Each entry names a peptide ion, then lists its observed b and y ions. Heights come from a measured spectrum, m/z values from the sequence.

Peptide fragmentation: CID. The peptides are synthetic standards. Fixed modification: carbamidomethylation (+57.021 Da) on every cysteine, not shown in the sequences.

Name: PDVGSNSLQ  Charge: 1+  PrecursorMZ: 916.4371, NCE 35
770.368/100 [b8] 570.252/40 [b6] 704.357/37 [y7] 657.284/25 [b7] 605.289/16 [y6] 456.209/13 [b5] 369.177/10 [b4] 312.155/7 [b3] 461.235/5 [y4] 548.267/5 [y5]
819.384/3 [y8] 347.193/2 [y3]

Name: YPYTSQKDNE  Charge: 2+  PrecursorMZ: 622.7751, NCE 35
541.243/100 [y9++] 720.316/50 [y6] 984.427/35 [y8] 821.364/33 [y7] 424.187/23 [b3] 261.123/20 [b2] 549.249/16 [b9++] 505.225/15 [y4] 525.234/14 [b4] 492.717/12 [y8++]
740.325/9 [b6] 262.103/8 [y2] 1081.480/8 [y9] 612.266/7 [b5] 868.420/5 [b7] 411.185/4 [y7++] 983.447/4 [b8] 377.130/3 [y3] 633.284/3 [y5] 1097.490/2 [b9]

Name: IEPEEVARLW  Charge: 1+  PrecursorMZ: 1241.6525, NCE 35
999.526/100 [y8] 924.479/19 [b8] 773.430/16 [y6] 644.388/10 [y5] 1037.563/8 [b9] 545.319/2 [y4] 697.340/2 [b6]

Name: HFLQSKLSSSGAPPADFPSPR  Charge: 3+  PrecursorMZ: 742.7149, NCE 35
492.251/100 [y9++] 983.495/55 [y9] 812.410/34 [b16++] 603.325/31 [y5] 1243.643/28 [b12] 622.325/24 [b12++] 971.505/21 [y19++] 886.442/19 [y8] 613.309/16 [b5] 670.852/13 [b13++]
526.277/10 [b4] 1045.039/10 [y20++] 718.352/6 [y6] 285.135/5 [b2] 443.725/5 [y8++] 456.257/5 [y4] 527.769/5 [y10++] 1111.553/5 [y11] 599.796/4 [y12++] 719.378/4 [b14++]
1054.532/4 [y10] 398.219/3 [b3] 789.389/3 [y7] 914.963/3 [y18++] 558.296/2 [b10++] 586.807/2 [b11++] 643.312/2 [y13++] 686.828/2 [y14++] 850.934/2 [y17++] 854.488/2 [b7]
941.520/2 [b8] 1198.585/2 [y12] 556.280/1 [y11++] 1172.606/1 [b11]

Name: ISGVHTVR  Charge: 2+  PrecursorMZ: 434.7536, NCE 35
378.212/100 [y7++] 334.696/41 [y6++] 512.294/38 [y4] 357.213/25 [b4] 668.384/25 [y6] 755.416/18 [y7] 375.235/15 [y3] 201.123/9 [b2] 258.145/8 [b3] 494.272/7 [b5]
274.187/4 [y2] 595.320/4 [b6] 256.651/3 [y4++] 175.119/2 [y1] 247.640/2 [b5++] 306.185/2 [y5++] 347.698/2 [b7++] 611.362/2 [y5] 694.388/1 [b7]

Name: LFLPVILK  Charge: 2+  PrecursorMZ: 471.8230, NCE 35
682.486/100 [y6] 569.402/61 [y5] 261.160/56 [b2] 683.449/37 [b6] 374.244/25 [b3] 570.365/18 [b5] 829.555/6 [y7] 341.747/4 [y6++] 260.197/2 [y2] 373.281/1 [y3]

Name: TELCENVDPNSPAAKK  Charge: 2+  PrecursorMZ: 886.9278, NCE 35
812.462/100 [y8] 961.393/31 [b8] 771.883/22 [y14++] 927.489/19 [y9] 813.875/12 [b15++] 846.366/12 [b7] 1140.601/11 [y11] 715.410/9 [y7] 1269.643/7 [y12] 514.335/6 [y5]
1026.558/6 [y10] 601.367/4 [y6] 1259.521/3 [b11] 1429.674/3 [y13] 504.212/2 [b4] 633.255/2 [b5] 747.298/2 [b6] 1498.648/2 [b14] 344.182/1 [b3] 1172.489/1 [b10]
1427.611/1 [b13] 1626.743/1 [b15]

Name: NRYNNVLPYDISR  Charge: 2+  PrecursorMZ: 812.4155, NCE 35
1249.596/100 [b10] 375.235/45 [y3] 874.453/45 [b7] 750.378/41 [y6] 863.462/25 [y7] 1353.680/15 [y11] 375.693/14 [y6++] 761.369/12 [b6] 1190.616/9 [y10] 962.531/8 [y8]
1449.712/8 [b12] 1076.573/6 [y9] 1134.569/6 [b9] 1362.680/5 [b11] 490.262/3 [y4] 548.258/3 [b4] 662.300/3 [b5] 755.394/3 [y12++] 262.151/2 [y2] 271.151/2 [b2]
653.325/2 [y5] 681.844/1 [b11++]